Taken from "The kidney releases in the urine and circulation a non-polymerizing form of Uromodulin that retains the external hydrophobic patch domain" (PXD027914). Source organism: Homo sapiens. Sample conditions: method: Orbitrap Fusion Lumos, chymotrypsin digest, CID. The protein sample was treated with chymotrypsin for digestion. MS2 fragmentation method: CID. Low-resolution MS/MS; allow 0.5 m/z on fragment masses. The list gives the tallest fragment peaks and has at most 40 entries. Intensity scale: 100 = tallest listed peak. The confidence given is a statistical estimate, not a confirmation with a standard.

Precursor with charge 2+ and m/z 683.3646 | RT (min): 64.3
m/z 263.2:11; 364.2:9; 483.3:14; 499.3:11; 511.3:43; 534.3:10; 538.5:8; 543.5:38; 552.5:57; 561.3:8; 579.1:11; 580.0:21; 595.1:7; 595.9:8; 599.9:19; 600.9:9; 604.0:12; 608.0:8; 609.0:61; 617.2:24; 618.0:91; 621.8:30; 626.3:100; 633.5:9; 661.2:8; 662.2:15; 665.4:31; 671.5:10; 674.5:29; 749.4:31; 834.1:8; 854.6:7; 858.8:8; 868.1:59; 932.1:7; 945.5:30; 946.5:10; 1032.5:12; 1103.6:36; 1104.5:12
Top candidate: YLRQTSPVSAML (99%)
Modified residues: none | Molecular formula: C60H100N16O18S | Error: +1.8 ppm | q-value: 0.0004 | From protein: EGF-containing fibulin-like extracellular matrix protein 1 (EFEMP1, Q12805) | Protein positions: 438-449 | Organism: Homo sapiens
What each peak is:
m/z 618.0: b11^2
m/z 552.5: b10^2
m/z 1103.6: b10
m/z 749.4: b6
m/z 945.5: b8
m/z 674.5: precursor-H2O^2
m/z 617.2: y6
m/z 662.2: b5
m/z 1032.5: b9
m/z 1104.5: b10 iso1
m/z 263.2: y2
m/z 946.5: b8 iso1
m/z 561.3: b4